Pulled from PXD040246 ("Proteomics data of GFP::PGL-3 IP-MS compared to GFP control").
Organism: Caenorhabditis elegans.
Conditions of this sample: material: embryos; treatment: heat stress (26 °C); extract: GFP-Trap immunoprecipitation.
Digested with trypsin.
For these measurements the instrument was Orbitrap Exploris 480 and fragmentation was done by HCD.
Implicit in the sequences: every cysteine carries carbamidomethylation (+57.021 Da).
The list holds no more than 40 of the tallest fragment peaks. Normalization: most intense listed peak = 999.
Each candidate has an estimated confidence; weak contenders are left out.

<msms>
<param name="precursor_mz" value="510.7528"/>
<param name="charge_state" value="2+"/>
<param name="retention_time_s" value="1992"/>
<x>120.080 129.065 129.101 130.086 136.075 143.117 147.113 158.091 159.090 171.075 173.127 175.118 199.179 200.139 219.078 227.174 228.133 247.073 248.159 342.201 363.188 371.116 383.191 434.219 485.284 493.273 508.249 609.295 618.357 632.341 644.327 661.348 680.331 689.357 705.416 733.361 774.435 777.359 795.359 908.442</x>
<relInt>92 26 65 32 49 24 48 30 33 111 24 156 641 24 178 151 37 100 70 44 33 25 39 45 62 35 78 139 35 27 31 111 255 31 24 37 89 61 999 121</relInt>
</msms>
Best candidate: DMINIADTK
Confidence: 99%
Not ruled out: n/a
Modifications: none
Mass error: -4.6 ppm
Protein match: Eukaryotic translation initiation factor 3 subunit L (eif-3.L, Q95QW0)
Residues whose order the peaks leave open: D1-M2, N4-I5
Assigned peaks:
129.101: y1-H2O
130.086: y1-NH3
147.113: y1
219.078: a2
247.073: b2
248.159: y2
363.188: y3
434.219: y4
644.327: y6-NH3
661.348: y6
774.435: y7